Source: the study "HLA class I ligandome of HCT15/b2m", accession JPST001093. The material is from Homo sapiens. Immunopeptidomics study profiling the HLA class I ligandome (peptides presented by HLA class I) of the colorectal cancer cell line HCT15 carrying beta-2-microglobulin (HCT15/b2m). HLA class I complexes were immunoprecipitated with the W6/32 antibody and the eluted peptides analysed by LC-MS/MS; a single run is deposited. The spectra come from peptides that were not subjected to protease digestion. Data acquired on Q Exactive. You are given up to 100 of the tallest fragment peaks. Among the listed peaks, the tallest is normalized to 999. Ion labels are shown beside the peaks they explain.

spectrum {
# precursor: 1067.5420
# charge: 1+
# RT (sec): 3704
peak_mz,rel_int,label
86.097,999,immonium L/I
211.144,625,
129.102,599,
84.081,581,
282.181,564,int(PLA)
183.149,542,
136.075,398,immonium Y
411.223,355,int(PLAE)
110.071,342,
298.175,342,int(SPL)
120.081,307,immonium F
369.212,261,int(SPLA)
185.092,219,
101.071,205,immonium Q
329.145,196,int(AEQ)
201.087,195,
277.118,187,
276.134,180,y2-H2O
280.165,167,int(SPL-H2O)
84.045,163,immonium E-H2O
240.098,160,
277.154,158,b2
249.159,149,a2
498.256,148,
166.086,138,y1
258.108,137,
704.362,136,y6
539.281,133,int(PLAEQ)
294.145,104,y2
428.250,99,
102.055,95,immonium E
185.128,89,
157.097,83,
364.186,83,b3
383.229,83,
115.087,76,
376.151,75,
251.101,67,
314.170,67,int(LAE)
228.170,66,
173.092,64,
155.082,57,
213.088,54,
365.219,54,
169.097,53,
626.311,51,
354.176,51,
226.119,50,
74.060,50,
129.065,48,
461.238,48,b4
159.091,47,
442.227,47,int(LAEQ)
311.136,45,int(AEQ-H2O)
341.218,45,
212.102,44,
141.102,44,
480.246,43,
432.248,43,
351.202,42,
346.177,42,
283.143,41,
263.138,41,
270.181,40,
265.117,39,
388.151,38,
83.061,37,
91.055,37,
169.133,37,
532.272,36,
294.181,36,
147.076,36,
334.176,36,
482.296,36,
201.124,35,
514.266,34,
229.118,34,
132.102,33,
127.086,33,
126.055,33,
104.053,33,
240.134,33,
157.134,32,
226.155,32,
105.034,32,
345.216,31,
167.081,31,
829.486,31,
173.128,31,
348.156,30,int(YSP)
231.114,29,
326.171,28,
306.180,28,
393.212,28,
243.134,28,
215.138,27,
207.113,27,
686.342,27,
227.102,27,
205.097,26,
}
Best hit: LYSPLAEQF, fairly high
Elemental formula: C51H74N10O15 | Theoretical neutral mass: 1066.5335 Da | Bond coverage: 5 of 8 | Neutral mass: 1066.535 Da